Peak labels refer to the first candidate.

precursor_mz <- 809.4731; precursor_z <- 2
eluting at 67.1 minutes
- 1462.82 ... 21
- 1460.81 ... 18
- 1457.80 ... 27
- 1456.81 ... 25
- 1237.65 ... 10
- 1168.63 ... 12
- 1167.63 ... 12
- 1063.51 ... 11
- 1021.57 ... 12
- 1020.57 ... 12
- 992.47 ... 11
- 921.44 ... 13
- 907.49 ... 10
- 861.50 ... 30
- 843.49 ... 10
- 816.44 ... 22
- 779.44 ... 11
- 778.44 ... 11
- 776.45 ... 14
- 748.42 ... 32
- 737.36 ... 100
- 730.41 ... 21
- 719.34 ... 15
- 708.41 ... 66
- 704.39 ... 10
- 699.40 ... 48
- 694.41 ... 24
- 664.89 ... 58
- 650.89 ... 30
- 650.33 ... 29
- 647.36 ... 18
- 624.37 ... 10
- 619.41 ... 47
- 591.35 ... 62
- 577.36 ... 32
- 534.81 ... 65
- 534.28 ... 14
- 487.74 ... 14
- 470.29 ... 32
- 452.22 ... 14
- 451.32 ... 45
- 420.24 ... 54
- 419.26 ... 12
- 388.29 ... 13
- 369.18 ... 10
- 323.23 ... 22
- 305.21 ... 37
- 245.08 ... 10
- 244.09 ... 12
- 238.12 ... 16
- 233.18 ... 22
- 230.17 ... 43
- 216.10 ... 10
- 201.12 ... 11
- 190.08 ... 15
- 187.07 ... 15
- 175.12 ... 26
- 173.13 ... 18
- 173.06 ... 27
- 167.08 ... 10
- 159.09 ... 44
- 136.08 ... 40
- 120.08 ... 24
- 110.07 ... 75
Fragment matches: none
Candidate peptides: no reliable match
Precursor neutral mass: 1616.932 Da

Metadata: The sample analysed here came from Homo sapiens. Experimental condition: material: cells. Proteins were subjected to digestion with trypsin. Fragmentation used: HCD.